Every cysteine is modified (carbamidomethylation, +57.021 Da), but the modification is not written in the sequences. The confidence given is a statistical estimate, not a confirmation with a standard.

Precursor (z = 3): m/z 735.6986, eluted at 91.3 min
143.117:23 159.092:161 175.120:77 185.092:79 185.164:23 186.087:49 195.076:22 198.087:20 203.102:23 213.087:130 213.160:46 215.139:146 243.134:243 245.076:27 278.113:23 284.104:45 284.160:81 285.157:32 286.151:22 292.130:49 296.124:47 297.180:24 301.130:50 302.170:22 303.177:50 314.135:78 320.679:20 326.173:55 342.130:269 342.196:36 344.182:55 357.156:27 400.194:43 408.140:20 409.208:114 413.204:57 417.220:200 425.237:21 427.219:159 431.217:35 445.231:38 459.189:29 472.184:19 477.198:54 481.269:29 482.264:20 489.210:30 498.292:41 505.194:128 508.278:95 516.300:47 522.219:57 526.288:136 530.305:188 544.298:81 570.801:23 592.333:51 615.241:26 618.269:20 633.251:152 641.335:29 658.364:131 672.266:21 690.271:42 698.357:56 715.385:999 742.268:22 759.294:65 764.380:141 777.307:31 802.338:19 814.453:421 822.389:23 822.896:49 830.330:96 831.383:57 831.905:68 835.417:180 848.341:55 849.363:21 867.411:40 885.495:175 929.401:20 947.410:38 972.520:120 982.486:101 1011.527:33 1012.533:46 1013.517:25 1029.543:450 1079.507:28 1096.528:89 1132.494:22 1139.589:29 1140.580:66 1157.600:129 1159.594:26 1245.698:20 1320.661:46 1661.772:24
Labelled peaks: 175.12: y1, 185.09: int PD-CO, 186.09: int QG, 203.10: int TT, 213.09: int PD, 215.14: a2, 243.13: b2, 245.08: int DE, 284.16: int TTV-H2O, 285.16: int VGQ, 286.15: y2-NH3, 292.13: int YQ, 302.17: int TTV, 303.18: y2, 326.17: b3-H2O, 342.13: int PDE, 344.18: b3, 400.19: y3-NH3, 408.14: int DEY, 413.20: int TVPD, 417.22: y3, 427.22: b4-H2O, 431.22: int ETTV, 445.23: b4, 505.19: int PDEY, 516.30: a5, 526.29: b5-H2O, 530.31: y4, 544.30: b5, 633.25: int PDEYQ, 641.34: y5-NH3, 658.36: y5, 690.27: int PDEYQG, 698.36: y6-NH3, 715.39: y6, 814.45: y7, 822.39: y15-H2O++, 867.41: b8-H2O, 885.50: y8, 972.52: y9, 1011.53: y10-H2O, 1029.54: y10, 1139.59: y11-H2O, 1140.58: y11-NH3, 1157.60: y11, 1320.66: y12, 1661.77: y15
Call: LETTVPDEYQGSAVGQINQR
Assignment confidence: near certain, 99%
Could also be: n/a
Calculated monoisotopic mass: 2204.0709 Da | Share of listed intensity explained: 69% | Bonds covered: 16 of 19 | From protein: Elongation factor G 2 (fusA2, Q6MP77) | Taxon: Bdellovibrio bacteriovorus | Neutral mass: 2204.074 Da | Stretches of unproven order: L1-E2, P6-E8
Looks chimeric with: TSWNFAGDSGSTIK/2 at m/z 735.85, with 489.21: b4, 592.33: y6, 764.38: y8, 835.42: y9, 982.49: y10, 1096.53: y11

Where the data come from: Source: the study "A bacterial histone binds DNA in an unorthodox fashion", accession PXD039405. Conditions of this sample: organism: Bdellovibrio bacteriovorus; material: cells; extract: whole cell extract; method: Q Exactive, HCD, 120 min gradient. Proteins were proteolysed with trypsin. Fragmentation type: HCD.